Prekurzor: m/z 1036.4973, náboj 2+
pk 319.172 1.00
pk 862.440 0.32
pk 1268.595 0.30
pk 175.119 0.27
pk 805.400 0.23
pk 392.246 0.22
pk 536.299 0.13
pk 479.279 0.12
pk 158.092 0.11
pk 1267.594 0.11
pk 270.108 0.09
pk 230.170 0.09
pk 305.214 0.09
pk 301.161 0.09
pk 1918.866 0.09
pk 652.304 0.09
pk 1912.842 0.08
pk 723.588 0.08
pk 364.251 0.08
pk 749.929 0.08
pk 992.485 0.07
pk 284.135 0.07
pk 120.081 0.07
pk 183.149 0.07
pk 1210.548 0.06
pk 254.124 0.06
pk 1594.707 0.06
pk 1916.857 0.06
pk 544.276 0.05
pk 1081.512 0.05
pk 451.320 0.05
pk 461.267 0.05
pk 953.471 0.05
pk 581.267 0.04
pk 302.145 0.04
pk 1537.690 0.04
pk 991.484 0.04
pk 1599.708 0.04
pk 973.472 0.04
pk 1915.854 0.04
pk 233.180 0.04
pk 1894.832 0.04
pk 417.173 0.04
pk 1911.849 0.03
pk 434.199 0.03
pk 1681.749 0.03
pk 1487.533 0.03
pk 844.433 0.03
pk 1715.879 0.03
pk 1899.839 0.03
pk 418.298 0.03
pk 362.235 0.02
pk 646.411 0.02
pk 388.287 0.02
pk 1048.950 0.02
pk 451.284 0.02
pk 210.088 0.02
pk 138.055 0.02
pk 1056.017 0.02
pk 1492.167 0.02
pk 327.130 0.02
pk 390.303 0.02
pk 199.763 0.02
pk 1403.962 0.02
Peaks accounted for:
- imm(F), 120.08
- y1-NH3, 158.09
- y1, 175.12
- internal PGD, 270.11
- y3-H2O, 301.16
- y3-NH3, 302.15
- cleaved tag, 305.21
- y3, 319.17
- internal GPGD, 327.13
- a1, 364.25
- b1, 392.25
- y4-NH3, 417.17
- y4, 434.20
- a2, 451.28
- b2-H2O, 461.27
- b2, 479.28
- b3, 536.30
- internal PIAFD, 544.28
- y5, 581.27
- y6, 652.30
- b6, 805.40
- y8-H2O, 844.43
- y8, 862.44
- y9-H2O, 973.47
- y9, 991.48
- b8, 1081.51
- b9, 1210.55
- y11, 1267.59
Candidates:
* (tmtpro)-SSGPGDFEEPIAFDGSR	confident, 99%
Mods: a TMTpro tag on the N-terminus
Explained intensity: 66%
Bond coverage: 11 of 16
Measured neutral mass: 2070.980 Da

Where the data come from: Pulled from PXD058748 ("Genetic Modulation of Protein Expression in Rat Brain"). Species: Rattus norvegicus. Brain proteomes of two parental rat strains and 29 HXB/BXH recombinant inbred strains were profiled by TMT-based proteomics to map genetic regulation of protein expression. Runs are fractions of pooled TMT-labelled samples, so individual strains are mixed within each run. Sample details: material: whole brain. Peptides were produced with trypsin as the protease. The peptide ions were fragmented by HCD; the mass spectrometer was Orbitrap Fusion.